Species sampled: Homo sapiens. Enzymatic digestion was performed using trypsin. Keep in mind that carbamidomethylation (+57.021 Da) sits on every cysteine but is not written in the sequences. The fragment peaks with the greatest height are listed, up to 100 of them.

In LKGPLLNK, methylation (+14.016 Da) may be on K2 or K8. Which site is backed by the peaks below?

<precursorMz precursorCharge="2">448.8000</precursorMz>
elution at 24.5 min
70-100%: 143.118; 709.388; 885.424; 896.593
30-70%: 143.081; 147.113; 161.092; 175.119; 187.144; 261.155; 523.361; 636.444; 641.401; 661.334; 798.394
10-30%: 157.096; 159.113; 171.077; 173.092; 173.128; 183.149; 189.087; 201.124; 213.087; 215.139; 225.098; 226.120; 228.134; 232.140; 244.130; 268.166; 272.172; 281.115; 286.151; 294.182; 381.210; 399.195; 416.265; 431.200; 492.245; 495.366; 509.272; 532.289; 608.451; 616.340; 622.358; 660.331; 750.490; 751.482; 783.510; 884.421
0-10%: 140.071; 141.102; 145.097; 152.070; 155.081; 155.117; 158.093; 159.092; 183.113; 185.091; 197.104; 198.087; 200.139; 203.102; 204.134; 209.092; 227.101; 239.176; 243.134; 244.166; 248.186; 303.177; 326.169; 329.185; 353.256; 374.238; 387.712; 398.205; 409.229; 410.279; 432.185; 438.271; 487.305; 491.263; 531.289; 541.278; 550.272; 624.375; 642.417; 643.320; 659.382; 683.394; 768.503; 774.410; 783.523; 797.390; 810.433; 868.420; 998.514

The modification is assigned to K2: LK[Methyl]GPLLNK. It is K2, and not K8, that fits y1 at 147.113, b5 at 523.361 and b6 at 636.444.

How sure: 0.90
What each peak is:
mz,ion
896.593,p
147.113,y1
523.361,b5
636.444,b6
261.155,y2
641.401,y6
783.510,y7
608.451,a6
750.490,b7
495.366,a5
244.130,y2-NH3
239.176,b2-NH3
374.238,y3
244.166,y4++
410.279,b4
624.375,y6-NH3